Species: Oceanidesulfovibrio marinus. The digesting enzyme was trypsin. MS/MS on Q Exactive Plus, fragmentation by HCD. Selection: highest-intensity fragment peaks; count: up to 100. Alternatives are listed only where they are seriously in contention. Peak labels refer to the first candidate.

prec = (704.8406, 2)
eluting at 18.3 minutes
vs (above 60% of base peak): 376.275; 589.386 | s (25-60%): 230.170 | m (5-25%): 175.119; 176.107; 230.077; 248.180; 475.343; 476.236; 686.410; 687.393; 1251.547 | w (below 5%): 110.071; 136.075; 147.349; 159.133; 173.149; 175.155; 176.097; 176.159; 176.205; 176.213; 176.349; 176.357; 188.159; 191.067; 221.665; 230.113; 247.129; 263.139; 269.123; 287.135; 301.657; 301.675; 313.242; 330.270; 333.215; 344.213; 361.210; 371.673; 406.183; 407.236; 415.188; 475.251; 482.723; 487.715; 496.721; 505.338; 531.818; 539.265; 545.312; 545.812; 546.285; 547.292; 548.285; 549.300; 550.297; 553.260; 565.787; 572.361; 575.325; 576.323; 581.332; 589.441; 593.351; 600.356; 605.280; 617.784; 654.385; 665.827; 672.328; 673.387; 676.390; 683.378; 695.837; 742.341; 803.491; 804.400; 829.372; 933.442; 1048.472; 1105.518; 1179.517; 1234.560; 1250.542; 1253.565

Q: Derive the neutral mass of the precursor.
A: Applying (m/z − 1.00728) × 2 yields 1407.667 Da.

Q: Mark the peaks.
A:
- 175.119: y1+ +R
- 804.400: y6+
- 933.442: y7+ +E
- 1048.472: y8+ +D
- 361.210: b1+ +(+229.16)-M
- 476.236: b2+ +D
- 605.280: b3+ +E
- 742.341: b4+ +H
- 371.673: b4++
- 829.372: b5+ +S
- 415.188: b5++
- 496.721: b6++ +Y
- 1105.518: b7+ +L
- 553.260: b7++
- 1234.560: b8+ +E
- 617.784: b8++
- 287.135: y2-NH3+
- 406.183: b5-H2O++
- 487.715: b6-H2O++
- 333.215: a1+
- 695.837: parent-H2O++
- 110.071: Imm-H
- 136.075: Imm-Y
- 230.170: intact tag

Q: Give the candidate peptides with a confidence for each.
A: (+229.16)-MDEHSYLER
P(correct): 99%